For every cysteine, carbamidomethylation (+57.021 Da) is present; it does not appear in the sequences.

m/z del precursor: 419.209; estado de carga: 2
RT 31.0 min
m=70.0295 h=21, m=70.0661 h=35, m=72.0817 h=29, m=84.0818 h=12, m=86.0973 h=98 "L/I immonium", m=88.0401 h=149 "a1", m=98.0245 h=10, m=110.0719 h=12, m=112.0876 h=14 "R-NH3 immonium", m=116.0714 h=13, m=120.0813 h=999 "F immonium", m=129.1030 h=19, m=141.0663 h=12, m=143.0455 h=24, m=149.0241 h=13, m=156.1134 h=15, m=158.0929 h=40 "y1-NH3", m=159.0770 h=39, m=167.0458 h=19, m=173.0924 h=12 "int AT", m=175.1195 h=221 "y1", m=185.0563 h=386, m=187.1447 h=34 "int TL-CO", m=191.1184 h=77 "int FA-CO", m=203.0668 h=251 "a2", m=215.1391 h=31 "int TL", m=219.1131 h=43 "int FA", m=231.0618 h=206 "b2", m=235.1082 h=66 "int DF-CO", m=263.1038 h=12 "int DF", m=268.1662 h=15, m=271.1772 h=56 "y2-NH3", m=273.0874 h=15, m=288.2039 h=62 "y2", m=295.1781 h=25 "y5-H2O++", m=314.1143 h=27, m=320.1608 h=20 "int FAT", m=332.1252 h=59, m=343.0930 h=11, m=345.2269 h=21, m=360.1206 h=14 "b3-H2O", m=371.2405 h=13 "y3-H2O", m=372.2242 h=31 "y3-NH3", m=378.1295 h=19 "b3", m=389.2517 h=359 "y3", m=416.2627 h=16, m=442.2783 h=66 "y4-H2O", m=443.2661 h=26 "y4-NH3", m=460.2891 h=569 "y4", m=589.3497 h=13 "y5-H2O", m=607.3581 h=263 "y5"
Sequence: DDFATLR
Certainty: 0.99
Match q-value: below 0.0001 | Neutral mass: 836.403 Da | Order not shown by the fragments: none

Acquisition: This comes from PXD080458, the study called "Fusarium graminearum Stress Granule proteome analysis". The specimen is from Fusarium graminearum. Recorded for this sample: extract: stress granule-enriched fraction. Digestion of the proteins employed trypsin. Measured on Q Exactive.